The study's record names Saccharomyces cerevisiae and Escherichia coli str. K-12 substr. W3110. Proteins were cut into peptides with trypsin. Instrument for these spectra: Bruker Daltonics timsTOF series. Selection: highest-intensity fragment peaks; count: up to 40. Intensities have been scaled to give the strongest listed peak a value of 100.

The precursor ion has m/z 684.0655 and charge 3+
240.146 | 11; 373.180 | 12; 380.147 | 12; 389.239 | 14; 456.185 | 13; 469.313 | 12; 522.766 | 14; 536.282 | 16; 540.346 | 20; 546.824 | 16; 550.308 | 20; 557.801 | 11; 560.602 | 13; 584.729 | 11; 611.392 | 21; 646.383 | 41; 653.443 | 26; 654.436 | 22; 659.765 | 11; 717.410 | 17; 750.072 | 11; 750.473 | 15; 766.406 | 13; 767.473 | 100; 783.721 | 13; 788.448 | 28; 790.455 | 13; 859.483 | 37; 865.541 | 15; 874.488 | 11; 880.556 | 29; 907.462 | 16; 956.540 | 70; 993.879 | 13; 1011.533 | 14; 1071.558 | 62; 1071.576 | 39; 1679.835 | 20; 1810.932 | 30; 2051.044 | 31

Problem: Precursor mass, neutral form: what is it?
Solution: Neutral mass: 2049.175 Da; formula: (m/z − 1.00728) × 3.

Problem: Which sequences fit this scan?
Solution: GVKALAINLVDPAAAGTVIEK, secure, 99%

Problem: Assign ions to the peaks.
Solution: 389.239 = y3; 469.313 = b5; 536.282 = y11^2; 540.346 = b6; 646.383 = y6; 653.443 = b7; 717.410 = y7; 767.473 = b8; 788.448 = y8; 859.483 = y9; 874.488 = y18-H2O^2; 880.556 = b9; 956.540 = y10; 1071.576 = y11

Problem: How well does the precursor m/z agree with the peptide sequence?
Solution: Taking 684.0684 as the calculated m/z, the error equals -4.2 ppm.

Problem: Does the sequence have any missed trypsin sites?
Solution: Yes, 1: after K3.